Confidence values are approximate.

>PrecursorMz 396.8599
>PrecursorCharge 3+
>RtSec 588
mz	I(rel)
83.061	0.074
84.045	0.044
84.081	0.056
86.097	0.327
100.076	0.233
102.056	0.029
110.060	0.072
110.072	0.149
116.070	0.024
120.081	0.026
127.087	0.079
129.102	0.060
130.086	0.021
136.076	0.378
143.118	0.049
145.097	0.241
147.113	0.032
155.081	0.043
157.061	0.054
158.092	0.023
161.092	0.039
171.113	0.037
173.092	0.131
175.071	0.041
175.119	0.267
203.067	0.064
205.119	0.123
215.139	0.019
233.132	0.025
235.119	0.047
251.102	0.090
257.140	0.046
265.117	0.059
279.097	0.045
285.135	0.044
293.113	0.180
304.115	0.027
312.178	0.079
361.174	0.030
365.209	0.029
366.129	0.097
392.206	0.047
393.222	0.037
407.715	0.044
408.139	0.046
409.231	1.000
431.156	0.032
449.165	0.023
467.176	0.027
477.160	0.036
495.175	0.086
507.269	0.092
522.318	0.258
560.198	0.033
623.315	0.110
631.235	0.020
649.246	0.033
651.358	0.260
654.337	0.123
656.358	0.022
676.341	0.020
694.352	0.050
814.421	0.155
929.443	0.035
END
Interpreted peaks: 84.045 = E-H2O immonium; 86.097 = L/I immonium; 102.056 = E immonium; 110.072 = H immonium; 136.076 = Y immonium; 145.097 = a_2; 155.081 = b_2-H2O; 158.092 = y_1-NH3; 173.092 = b_2; 175.071 = internal SD-CO; 175.119 = y_1; 203.067 = internal SD; 205.119 = y_3 2+; 235.119 = internal PH; 251.102 = internal DY-CO; 265.117 = internal YE-CO; 279.097 = internal DY; 293.113 = internal YE; 304.115 = internal TSD; 312.178 = y_2; 366.129 = internal SDY; 392.206 = y_3-NH3; 407.715 = y_6 2+; 408.139 = internal DYE; 409.231 = y_3; 467.176 = internal TSDY; 495.175 = internal SDYE; 522.318 = y_4; 649.246 = b_6-H2O; 651.358 = y_5; 814.421 = y_6; 929.443 = y_7
Leading candidate: ATSDYEIPHR [almost certain]
Molecular formula: C51H77N15O18; Precursor error: +0.6 ppm; Cleavages seen: 8 of 9; Measured neutral mass: 1187.558 Da; Peptide ends: one end was not made by the enzyme

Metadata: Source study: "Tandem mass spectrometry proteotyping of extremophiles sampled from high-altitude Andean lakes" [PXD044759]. Conditions of this sample: organism: unclassified Chromatiaceae bacterium; strain: isolate SS13; material: cells. Digestion of the proteins employed trypsin. Spectrometer: Q Exactive HF.